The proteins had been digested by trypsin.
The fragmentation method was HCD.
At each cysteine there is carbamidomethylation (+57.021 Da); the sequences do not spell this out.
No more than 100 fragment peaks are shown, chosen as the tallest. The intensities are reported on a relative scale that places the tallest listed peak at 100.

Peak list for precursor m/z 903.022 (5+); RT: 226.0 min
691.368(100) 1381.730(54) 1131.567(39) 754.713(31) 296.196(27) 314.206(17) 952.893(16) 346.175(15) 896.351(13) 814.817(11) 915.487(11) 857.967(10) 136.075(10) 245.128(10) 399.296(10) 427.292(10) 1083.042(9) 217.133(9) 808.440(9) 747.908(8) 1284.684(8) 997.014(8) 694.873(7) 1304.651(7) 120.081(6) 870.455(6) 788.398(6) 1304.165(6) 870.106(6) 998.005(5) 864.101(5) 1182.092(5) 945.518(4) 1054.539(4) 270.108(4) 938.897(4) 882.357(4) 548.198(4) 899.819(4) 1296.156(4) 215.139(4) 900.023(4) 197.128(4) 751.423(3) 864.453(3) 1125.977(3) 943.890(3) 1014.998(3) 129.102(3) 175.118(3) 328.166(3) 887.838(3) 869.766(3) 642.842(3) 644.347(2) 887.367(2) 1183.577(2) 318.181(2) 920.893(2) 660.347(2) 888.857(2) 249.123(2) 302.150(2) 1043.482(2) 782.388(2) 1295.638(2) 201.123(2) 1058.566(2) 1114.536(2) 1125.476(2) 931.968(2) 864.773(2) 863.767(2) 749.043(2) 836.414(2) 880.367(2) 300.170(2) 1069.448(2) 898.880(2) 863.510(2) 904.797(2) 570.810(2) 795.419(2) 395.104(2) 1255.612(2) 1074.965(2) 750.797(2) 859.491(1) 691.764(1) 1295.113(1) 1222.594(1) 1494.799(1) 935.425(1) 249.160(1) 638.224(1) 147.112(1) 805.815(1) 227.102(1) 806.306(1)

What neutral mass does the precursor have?
4510.074 Da, the result of (m/z minus 1.00728) times 5.

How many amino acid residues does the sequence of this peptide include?
40 amino acid residues.

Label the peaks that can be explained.
175.118 is y1 +R, 660.347 is y6, 570.810 is y11^2+, 644.347 is y12^2+ +F, 694.873 is y13^2+ +T, 751.423 is y14^2+ +I, 808.440 is y15^2+ +N, 857.967 is y16^2+ +V, 915.487 is y17^2+ +D, 997.014 is y18^2+ +Y, 1054.539 is y19^2+ +D, 1083.042 is y20^2+ +G, 1131.567 is y21^2+ +P, 754.713 is y21^3+, 1182.092 is y22^2+ +T, 788.398 is y22^3+, 1255.612 is y23^2+ +F, 1304.165 is y24^2+ +P, 869.766 is y24^3+, 395.104 is b3 +M(ox)SC, 638.224 is b5 +KD, 880.367 is b7 +NK, 814.817 is b14^2+, 896.351 is b15^2+ +Y, 952.893 is b16^2+ +I, 1074.965 is b18^2+ +PF, 1125.476 is b19^2+ +T, 245.128 is y4-17^2+, 1295.638 is y24-17^2+, 691.764 is b12-18^2+, 805.815 is b14-18^2+, 806.306 is b14-17^2+, 887.838 is b15-17^2+, 943.890 is b16-18^2+, 270.108 is internal-PGD, 328.166 is internal-PFT-18, 346.175 is internal-PFT, 548.198 is internal-PGDYD, 120.081 is Imm-F, 136.075 is Imm-Y, 870.106 is y24^3+ isotope, 1125.977 is b19^2+ isotope

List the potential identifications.
M(ox)SCKDNKDGSCTVEYIPFTPGDYDVNITFGGRPIPGSPFR
Confidence: 99%

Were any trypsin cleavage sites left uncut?
Cleavage did not occur after K4 and K7; the total is 2.

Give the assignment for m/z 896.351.
The ion at m/z 896.351 is b15^2+, corresponding to the first 15 residues (MSCKDNKDGSCTVEY), charge 2+.

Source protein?
Filamin-C (FLNC, Q14315), residues 1395 to 1434.